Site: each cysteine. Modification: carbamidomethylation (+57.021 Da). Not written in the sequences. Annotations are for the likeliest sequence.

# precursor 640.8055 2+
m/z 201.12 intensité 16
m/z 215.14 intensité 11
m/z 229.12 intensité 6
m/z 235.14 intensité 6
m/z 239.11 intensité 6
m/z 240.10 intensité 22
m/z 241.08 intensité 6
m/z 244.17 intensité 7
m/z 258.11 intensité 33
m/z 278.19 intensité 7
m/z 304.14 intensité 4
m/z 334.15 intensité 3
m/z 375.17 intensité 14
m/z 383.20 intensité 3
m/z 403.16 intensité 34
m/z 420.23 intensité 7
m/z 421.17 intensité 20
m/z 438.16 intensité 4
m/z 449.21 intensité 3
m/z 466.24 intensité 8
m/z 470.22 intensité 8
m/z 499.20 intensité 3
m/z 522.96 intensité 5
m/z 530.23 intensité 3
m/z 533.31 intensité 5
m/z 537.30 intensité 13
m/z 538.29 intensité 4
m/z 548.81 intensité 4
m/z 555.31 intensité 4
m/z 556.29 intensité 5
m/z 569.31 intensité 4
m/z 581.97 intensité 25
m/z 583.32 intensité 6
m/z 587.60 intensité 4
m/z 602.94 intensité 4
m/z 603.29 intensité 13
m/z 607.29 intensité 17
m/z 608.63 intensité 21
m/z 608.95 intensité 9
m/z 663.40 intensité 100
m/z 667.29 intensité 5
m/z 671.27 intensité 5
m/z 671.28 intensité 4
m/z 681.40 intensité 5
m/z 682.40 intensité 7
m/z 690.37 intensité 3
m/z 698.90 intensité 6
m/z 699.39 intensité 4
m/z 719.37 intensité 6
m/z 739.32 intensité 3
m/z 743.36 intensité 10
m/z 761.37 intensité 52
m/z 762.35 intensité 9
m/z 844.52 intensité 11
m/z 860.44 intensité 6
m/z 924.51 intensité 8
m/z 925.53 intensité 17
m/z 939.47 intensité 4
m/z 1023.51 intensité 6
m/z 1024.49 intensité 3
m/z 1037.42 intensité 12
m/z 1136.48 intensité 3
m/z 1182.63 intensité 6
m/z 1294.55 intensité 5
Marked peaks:
y2 244.17
y6 761.37
y7 860.44
y8 1023.51
b2 258.11
b3 421.17
y6-H3PO4 663.40
y6-H2O 743.36
y8-H3PO4 925.53
b2-H2O 240.10
b2-NH3 241.08
b3-H2O 403.16
b8-H3PO4 939.47
Potential peptides:
#1 EQYVPPRS(+79.97)PK [0.90]
PTMs: phosphorylation on S8
Molecular formula: C54H86N15O19P
Monoisotopic mass: 1279.5962 Da
Precursor error: +0.2 ppm
Bonds covered: 4 of 9
Protein: La-related protein 4 (LARP4, Q71RC2)
Location: 715-724
Protein's organism: Homo sapiens

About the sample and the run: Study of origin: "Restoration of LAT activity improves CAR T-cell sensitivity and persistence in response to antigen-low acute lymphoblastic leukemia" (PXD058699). In terms of species, the sample is from Homo sapiens. SDS/TCEP lysis, SP3 digestion with Lys-C/trypsin, TiO2 then Fe-NTA phosphopeptide enrichment, high-pH C18 fractionation into 12 concatenated fractions; SILAC (light/medium/heavy) analysed on Q Exactive HF-X. Proteolytic enzyme: trypsin. Instrument of acquisition: Q Exactive HF-X. Note that fragments of known charge are reported as if singly charged.